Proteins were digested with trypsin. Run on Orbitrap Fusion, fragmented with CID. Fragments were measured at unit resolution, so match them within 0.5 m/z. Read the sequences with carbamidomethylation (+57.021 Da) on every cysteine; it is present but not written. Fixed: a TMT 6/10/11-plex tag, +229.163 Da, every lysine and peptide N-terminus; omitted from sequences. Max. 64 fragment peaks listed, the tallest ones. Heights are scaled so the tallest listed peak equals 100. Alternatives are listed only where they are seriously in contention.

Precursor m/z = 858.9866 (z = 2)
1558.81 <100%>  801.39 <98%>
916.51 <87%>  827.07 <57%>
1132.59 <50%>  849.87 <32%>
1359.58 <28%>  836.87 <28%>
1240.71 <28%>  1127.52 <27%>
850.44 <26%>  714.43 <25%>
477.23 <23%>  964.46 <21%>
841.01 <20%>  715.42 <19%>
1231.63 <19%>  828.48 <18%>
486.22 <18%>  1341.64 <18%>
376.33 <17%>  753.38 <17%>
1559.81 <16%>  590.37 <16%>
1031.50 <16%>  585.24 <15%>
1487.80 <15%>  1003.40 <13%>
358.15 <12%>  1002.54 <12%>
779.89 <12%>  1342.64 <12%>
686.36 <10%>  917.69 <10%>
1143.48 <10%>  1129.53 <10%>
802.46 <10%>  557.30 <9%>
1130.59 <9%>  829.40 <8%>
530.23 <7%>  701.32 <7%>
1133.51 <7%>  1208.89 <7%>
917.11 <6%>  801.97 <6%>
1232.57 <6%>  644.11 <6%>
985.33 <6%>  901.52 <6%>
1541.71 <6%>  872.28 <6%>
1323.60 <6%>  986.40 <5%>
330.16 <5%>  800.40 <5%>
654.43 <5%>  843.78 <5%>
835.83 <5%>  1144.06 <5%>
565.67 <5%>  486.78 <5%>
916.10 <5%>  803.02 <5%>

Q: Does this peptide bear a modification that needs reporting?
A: Modifications to report: none.

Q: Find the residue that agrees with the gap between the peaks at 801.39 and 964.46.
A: Measured gap 163.07 versus residue mass 163.06: a match to tyrosine (Y).

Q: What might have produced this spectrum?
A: QQVTDYYLTK 99%

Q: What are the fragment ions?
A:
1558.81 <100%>[n/a]  801.39 <98%>[b5]
916.51 <87%>[y5]  827.07 <57%>[n/a]
1132.59 <50%>[y7]  849.87 <32%>[p-H2O^2]
1359.58 <28%>[y9]  836.87 <28%>[n/a]
1240.71 <28%>[b8]  1127.52 <27%>[b7]
850.44 <26%>[n/a]  714.43 <25%>[n/a]
477.23 <23%>[y2]  964.46 <21%>[b6]
841.01 <20%>[n/a]  715.42 <19%>[n/a]
1231.63 <19%>[y8]  828.48 <18%>[n/a]
486.22 <18%>[b2]  1341.64 <18%>[b9]
376.33 <17%>[y1]  753.38 <17%>[y4]
1559.81 <16%>[n/a]  590.37 <16%>[y3]
1031.50 <16%>[y6]  585.24 <15%>[b3]
1487.80 <15%>[n/a]  1003.40 <13%>[n/a]
358.15 <12%>[b1]  1002.54 <12%>[n/a]
779.89 <12%>[n/a]  1342.64 <12%>[n/a]
686.36 <10%>[b4]  917.69 <10%>[n/a]
1143.48 <10%>[n/a]  1129.53 <10%>[n/a]
802.46 <10%>[n/a]  557.30 <9%>[a3]
1130.59 <9%>[n/a]  829.40 <8%>[n/a]
530.23 <7%>[n/a]  701.32 <7%>[n/a]
1133.51 <7%>[y7 M+1]  1208.89 <7%>[n/a]
917.11 <6%>[n/a]  801.97 <6%>[n/a]
1232.57 <6%>[y8 M+1]  644.11 <6%>[n/a]
985.33 <6%>[n/a]  901.52 <6%>[n/a]
1541.71 <6%>[n/a]  872.28 <6%>[n/a]
1323.60 <6%>[b9-H2O]  986.40 <5%>[n/a]
330.16 <5%>[a1]  800.40 <5%>[n/a]
654.43 <5%>[n/a]  843.78 <5%>[n/a]
835.83 <5%>[n/a]  1144.06 <5%>[n/a]
565.67 <5%>[n/a]  486.78 <5%>[n/a]
916.10 <5%>[n/a]  803.02 <5%>[n/a]

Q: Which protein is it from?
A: Multidrug resistance protein MdtF (mdtF, Q8X3J5), residues 590 to 599.

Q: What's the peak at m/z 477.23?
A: m/z 477.23 = y2; the last 2 residues (TK), charge 1+.

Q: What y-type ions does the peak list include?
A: y1, y2, y3, y4, y5, y6, y7, y8 and y9.